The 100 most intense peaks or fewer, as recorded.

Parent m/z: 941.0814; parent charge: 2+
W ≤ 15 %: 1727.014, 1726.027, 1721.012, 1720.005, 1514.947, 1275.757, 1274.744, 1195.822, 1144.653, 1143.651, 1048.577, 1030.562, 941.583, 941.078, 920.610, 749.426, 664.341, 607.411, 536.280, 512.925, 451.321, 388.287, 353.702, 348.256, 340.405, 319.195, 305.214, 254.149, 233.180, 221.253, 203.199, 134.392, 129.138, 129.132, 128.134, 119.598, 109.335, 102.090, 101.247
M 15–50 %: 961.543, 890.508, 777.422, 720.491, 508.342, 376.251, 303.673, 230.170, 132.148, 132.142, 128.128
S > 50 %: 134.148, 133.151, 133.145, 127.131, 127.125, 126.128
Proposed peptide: [TMTpro]-AC[Carbamidomethyl]QIIASILVGK[TMTpro]
Chance of being right: 99%
Modified residues: a TMTpro tag on the N-terminus, carbamidomethylation on C2 and a TMTpro tag on K12 | Calculated mass: 1880.1414 Da | Matched intensity: 83% | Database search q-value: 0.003 | Protein match: DNA-directed RNA polymerase III subunit RPC1 (POLR3A, O14802) | Neutral mass: 1880.148 Da
What each peak is:
126.128  reporter ion
127.125  reporter ion
127.131  reporter ion
128.128  reporter ion
128.134  reporter ion
129.132  reporter ion
129.138  reporter ion
132.142  reporter ion
132.148  reporter ion
133.145  reporter ion
133.151  reporter ion
134.148  reporter ion
305.214  whole tag
348.256  a1
376.251  b1
451.321  y1
508.342  y2
536.280  b2
607.411  y3
664.341  b3
720.491  y4
749.426  a4
777.422  b4
890.508  b5
920.610  y6
941.078  parent^2
941.583  parent^2 13C
961.543  b6
1030.562  b7-18
1048.577  b7
1143.651  b8-18
1144.653  b8-18 13C
1274.744  b9
1275.757  b9 13C

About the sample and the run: Source species: Homo sapiens. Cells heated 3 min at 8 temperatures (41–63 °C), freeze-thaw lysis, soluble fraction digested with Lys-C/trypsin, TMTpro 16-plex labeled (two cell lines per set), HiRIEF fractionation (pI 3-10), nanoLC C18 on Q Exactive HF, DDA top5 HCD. The sample: material: cells; health: childhood B cell precursor acute lymphoblastic leukemia; extract: soluble protein after heat treatment; fraction: 56. Digestion: trypsin. Spectra from Q Exactive HF, fragmentation method HCD.